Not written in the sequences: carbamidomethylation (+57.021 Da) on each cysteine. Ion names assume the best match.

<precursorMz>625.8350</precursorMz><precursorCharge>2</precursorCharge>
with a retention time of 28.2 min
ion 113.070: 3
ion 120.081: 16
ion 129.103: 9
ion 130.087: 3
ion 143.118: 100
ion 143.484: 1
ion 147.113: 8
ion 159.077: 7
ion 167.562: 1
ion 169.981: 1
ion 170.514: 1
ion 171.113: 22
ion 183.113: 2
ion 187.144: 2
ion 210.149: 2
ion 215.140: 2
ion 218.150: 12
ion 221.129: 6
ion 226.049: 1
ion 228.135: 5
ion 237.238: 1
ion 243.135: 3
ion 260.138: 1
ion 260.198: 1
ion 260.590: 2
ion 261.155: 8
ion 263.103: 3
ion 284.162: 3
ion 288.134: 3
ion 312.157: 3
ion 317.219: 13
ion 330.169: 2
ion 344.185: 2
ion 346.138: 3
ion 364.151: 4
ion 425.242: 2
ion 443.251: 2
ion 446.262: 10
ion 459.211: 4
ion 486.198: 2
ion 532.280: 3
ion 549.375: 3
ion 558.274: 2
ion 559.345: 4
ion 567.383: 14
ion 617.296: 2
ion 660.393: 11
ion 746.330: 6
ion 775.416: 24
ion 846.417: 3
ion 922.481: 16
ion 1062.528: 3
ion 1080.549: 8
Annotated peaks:
143.118  a2
775.416  y7
171.113  b2
922.481  y8
120.081  F immonium
317.219  y3
218.150  y2
660.393  y6
446.262  y4
129.103  y1-H2O
147.113  y1
1080.549  y10
159.077  internal-GT
228.135  b3
459.211  internal-DTLE
364.151  internal-TFD
559.345  y5
346.138  internal-TFD-H2O
263.103  internal-FD
130.087  y1-NH3
243.135  internal-LE
312.157  internal-DTL-H2O
344.185  internal-TLE
215.140  internal-TL
443.251  internal-TLEV
330.169  internal-DTL
187.144  internal-TL-CO
Best match: GIGTFDTLEVAK 99%
Mods: none; Chemical formula: C56H91N13O19; Calculated mass: 1249.6554 Da; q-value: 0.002; Taxon: Acanthamoeba castellanii; Order not shown by the fragments: G1-I2

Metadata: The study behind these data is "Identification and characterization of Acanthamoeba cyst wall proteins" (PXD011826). The sample material stems from Acanthamoeba castellanii str. Neff. Conditions of this sample: strain: Neff; material: purified mature cyst walls. Cleavage enzyme: trypsin.